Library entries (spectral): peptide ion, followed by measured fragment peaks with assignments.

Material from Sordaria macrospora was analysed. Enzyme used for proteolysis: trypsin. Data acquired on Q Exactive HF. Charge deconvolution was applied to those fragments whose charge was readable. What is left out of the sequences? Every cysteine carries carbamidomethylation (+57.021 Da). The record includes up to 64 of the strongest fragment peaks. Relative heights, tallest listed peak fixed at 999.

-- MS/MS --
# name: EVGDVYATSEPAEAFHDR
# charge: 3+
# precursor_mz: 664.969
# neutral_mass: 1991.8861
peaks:
(1588.193,50)
(1516.302,47)
(1259.547,64) (y(11))
(1158.482,67)
(942.443,943) (y(8))
(869.046,44)
(774.352,97) (y(6))
(645.304,197) (y(5))
(574.271,85) (y(4))
(560.277,239)
(482.224,93) (b(5)-H2O)
(472.227,43)
(454.231,185)
(427.205,69) (y(3))
(383.157,507) (b(4)-H2O)
(355.158,66)
(350.136,51)
(337.150,221)
(315.171,50)
(300.119,78)
(298.141,56) (int(EPA))
(290.145,58) (y(2))
(272.124,273) (int(VGD))
(268.127,59) (b(3)-H2O)
(263.140,79) (int(VY))
(246.157,87)
(243.134,170)
(242.115,71)
(235.145,99) (int(VY-CO))
(235.108,196) (int(YA))
(233.253,44)
(229.119,165) (b(2))
(224.100,67)
(217.081,63) (int(SE))
(211.108,350) (b(2)-H2O)
(209.854,41)
(207.112,161) (int(YA-CO))
(203.102,50)
(201.123,999) (a(2))
(201.087,55) (int(AE))
(199.073,66) (int(SE-H2O))
(190.119,44)
(189.087,95) (int(TS))
(187.107,73)
(183.113,842)
(175.120,416) (y(1))
(173.129,64)
(173.093,68) (int(AT))
(173.057,82) (int(GD))
(171.077,99) (int(TS-H2O))
(169.097,95) (int(PA))
(163.999,45)
(159.092,102)
(156.101,182)
(155.118,54)
(155.081,46) (int(AT-H2O))
(145.097,73) (int(AT-CO))
(145.061,56) (int(GD-CO))
(141.103,72) (int(PA-CO))
(138.092,85)
Assignment confidence: very strong

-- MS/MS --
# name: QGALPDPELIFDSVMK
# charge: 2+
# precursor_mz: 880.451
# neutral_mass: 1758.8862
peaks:
(1390.693,310) (y(12))
(1294.627,18)
(1293.645,20) (y(11))
(1178.615,311) (y(10))
(952.522,26) (y(8))
(927.454,19)
(839.427,91) (y(7))
(815.470,67)
(726.352,128) (y(6))
(715.364,24) (int(PELIFD))
(703.386,19)
(702.382,16)
(665.348,51) (int(PDPELI))
(564.275,69) (b(6)-H2O)
(552.266,65) (int(PDPEL))
(464.257,78) (y(4))
(453.271,19) (int(PELI))
(441.198,84)
(387.165,45)
(370.210,121) (b(4))
(353.187,24) (b(4)-NH3)
(352.199,152) (b(4)-H2O)
(342.213,70) (a(4))
(340.187,100) (int(PEL))
(326.171,72) (int(LPD))
(325.187,96)
(324.202,125)
(300.156,64)
(288.135,21)
(278.154,79) (y(2))
(257.125,999) (b(3))
(245.076,20)
(242.150,73) (int(GAL))
(240.098,253) (b(3)-NH3)
(239.115,202) (b(3)-H2O)
(229.129,77) (a(3))
(227.177,18) (int(LI))
(227.104,107) (int(PE))
(223.109,24)
(217.134,28)
(217.081,16)
(215.140,20)
(213.088,201) (int(PD))
(203.140,18)
(201.124,83)
(199.108,25) (int(PE-CO))
(197.129,18)
(186.088,395) (b(2))
(185.092,51) (int(PD-CO))
(183.149,22)
(175.119,67)
(173.129,62)
(169.061,70) (b(2)-NH3)
(168.077,96) (b(2)-H2O)
(159.092,25)
(157.134,50)
(147.113,101) (y(1))
(141.103,22)
(141.066,21)
(136.076,144)
(130.087,61) (y(1)-NH3)
(129.103,93) (y(1)-H2O)
(129.066,21) (int(GA))
(121.085,21)
Assignment confidence: very strong